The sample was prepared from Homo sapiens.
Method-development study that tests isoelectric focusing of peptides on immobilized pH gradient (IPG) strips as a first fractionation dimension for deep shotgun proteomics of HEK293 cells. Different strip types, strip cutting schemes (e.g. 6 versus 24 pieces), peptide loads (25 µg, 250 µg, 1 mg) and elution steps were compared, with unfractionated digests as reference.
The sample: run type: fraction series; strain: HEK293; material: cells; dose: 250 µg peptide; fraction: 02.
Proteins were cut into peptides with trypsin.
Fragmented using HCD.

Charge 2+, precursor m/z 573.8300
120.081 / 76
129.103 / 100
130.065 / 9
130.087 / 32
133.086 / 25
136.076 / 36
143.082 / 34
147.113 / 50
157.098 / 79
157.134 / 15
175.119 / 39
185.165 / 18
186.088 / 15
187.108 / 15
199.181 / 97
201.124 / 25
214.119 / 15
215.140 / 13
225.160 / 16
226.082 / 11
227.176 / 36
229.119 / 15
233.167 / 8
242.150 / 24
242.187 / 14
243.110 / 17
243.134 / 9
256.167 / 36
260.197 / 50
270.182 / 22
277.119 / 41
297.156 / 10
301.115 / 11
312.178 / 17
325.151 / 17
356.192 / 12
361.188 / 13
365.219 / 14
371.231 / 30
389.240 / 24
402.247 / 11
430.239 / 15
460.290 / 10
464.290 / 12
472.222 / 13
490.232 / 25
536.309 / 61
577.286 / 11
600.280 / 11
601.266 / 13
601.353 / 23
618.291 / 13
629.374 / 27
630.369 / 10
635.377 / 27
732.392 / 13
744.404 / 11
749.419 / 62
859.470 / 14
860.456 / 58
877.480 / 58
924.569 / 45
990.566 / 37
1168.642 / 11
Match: [+43.0058]-LIQNVFEIK, 0.99
Mods: carbamylation on the N-terminus | Molecular formula: C53H87N13O15 | Monoisotopic mass: 1145.6445 Da | Error: +0.9 ppm | Share of listed intensity explained: 57% | Cleavages seen: 8 of 8 | Protein: Exocyst complex component 5 (EXOC5, O00471) | Observed mass: 1145.645 Da | Residues whose order the peaks leave open: none
Ions assigned:
120.081 / 76 immonium F
129.103 / 100 a1
130.065 / 9 ?
130.087 / 32 y1-NH3
133.086 / 25 ?
136.076 / 36 ?
143.082 / 34 ?
147.113 / 50 y1
157.098 / 79 b1
157.134 / 15 ?
175.119 / 39 ?
185.165 / 18 ?
186.088 / 15 ?
187.108 / 15 ?
199.181 / 97 ?
201.124 / 25 ?
214.119 / 15 int(NV)
215.140 / 13 int(EI-CO)
225.160 / 16 ?
226.082 / 11 ?
227.176 / 36 ?
229.119 / 15 ?
233.167 / 8 ?
242.150 / 24 int(IQ)
242.187 / 14 a2
243.110 / 17 int(QN)
243.134 / 9 int(EI)
256.167 / 36 ?
260.197 / 50 y2
270.182 / 22 b2
277.119 / 41 int(FE)
297.156 / 10 ?
301.115 / 11 ?
312.178 / 17 ?
325.151 / 17 ?
356.192 / 12 int(IQN)
361.188 / 13 int(NVF)
365.219 / 14 ?
371.231 / 30 y3-H2O
389.240 / 24 y3
402.247 / 11 ?
430.239 / 15 y7-H2O++
460.290 / 10 ?
464.290 / 12 ?
472.222 / 13 ?
490.232 / 25 int(NVFE)
536.309 / 61 y4
577.286 / 11 ?
600.280 / 11 ?
601.266 / 13 ?
601.353 / 23 ?
618.291 / 13 ?
629.374 / 27 ?
630.369 / 10 ?
635.377 / 27 y5
732.392 / 13 y6-NH3
744.404 / 11 ?
749.419 / 62 y6
859.470 / 14 y7-H2O
860.456 / 58 y7-NH3
877.480 / 58 y7
924.569 / 45 ?
990.566 / 37 y8
1168.642 / 11 ?